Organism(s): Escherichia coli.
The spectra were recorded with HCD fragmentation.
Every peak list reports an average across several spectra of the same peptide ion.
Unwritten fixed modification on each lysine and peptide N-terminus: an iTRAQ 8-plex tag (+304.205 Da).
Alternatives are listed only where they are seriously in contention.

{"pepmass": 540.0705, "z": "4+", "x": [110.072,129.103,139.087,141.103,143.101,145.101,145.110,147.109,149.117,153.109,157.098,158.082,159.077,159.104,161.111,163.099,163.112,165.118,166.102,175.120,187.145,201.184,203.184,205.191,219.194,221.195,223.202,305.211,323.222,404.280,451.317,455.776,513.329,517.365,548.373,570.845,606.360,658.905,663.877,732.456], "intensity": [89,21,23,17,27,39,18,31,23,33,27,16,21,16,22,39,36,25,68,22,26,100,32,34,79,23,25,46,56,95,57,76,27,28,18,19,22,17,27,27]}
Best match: VLTGGVDAN(deam)ALHRPK
P(correct): 0.99
Backbone bonds with an ion: 9 of 14; Source protein: Transcription termination factor Rho (rho, P0AG30); Protein positions: 284-298; Protein's organism: Escherichia coli; Stretches of unproven order: T3-G5, A10-R13
Fragment assignments: 451.317 = y1, 548.373 = y2, 513.329 = y6(2+), 570.845 = y7(2+), 606.360 = y8(2+), 663.877 = y9(2+), 404.280 = b1, 517.365 = b2, 732.456 = b5, 110.072 = H immonium, 305.211 = whole tag